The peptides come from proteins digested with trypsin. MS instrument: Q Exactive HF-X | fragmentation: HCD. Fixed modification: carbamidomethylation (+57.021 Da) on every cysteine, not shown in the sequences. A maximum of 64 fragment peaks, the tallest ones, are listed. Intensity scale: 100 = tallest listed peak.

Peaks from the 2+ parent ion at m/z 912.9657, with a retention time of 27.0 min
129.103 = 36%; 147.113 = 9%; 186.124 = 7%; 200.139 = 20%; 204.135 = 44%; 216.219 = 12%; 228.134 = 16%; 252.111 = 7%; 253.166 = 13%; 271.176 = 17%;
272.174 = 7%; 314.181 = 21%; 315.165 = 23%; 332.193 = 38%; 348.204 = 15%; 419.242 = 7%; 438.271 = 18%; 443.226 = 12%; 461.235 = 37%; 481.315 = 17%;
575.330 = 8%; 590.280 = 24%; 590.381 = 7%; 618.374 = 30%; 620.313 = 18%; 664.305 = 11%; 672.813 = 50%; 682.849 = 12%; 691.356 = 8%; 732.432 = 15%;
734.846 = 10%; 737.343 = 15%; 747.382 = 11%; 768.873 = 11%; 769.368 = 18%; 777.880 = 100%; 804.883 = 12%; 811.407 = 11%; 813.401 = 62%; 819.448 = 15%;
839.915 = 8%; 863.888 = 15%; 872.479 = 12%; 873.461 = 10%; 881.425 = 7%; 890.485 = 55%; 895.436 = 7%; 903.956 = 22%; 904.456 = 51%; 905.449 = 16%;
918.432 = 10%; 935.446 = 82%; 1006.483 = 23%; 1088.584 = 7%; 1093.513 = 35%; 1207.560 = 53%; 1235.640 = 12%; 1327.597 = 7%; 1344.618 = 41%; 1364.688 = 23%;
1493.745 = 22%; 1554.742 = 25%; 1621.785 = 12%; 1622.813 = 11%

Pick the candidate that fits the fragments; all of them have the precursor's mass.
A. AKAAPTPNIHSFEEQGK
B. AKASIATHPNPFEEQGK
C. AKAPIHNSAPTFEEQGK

C. b and y ions matched in the spectrum: 20 for A, 20 for B and 30 for C.

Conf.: 99%
Interpreted peaks: y1 = 147.113, y2 = 204.135, y3 = 332.193, y4 = 461.235, y5 = 590.280, y6 = 737.343, y8 = 935.446, y9 = 1006.483, y10 = 1093.513, y11 = 1207.560, y12 = 1344.618, y12 2+ = 672.813, y14 = 1554.742, y14 2+ = 777.880, y15 2+ = 813.401, b2 = 200.139, b3 = 271.176, b5 = 481.315, b6 = 618.374, b8 = 819.448, b9 = 890.485, b11 = 1088.584, b12 = 1235.640, b13 = 1364.688, b13 2+ = 682.849, b14 = 1493.745, b14 2+ = 747.382, b15 = 1621.785, b15 2+ = 811.407, b16 2+ = 839.915, y1-H2O = 129.103, y2-H2O = 186.124, y3-H2O = 314.181, y3-NH3 = 315.165, y4-H2O = 443.226, y8-NH3 = 918.432, y12-NH3 = 1327.597, y12-NH3 2+ = 664.305, y14-H2O 2+ = 768.873, y14-NH3 2+ = 769.368, y15-NH3 2+ = 804.883, b3-H2O = 253.166, b9-H2O = 872.479, b9-NH3 = 873.461, a6 = 590.381, parent-H2O 2+ = 903.956, parent-NH3 2+ = 904.456, HN internal = 252.111, PIH internal = 348.204, APIH internal = 419.242, PIHNSA internal = 620.313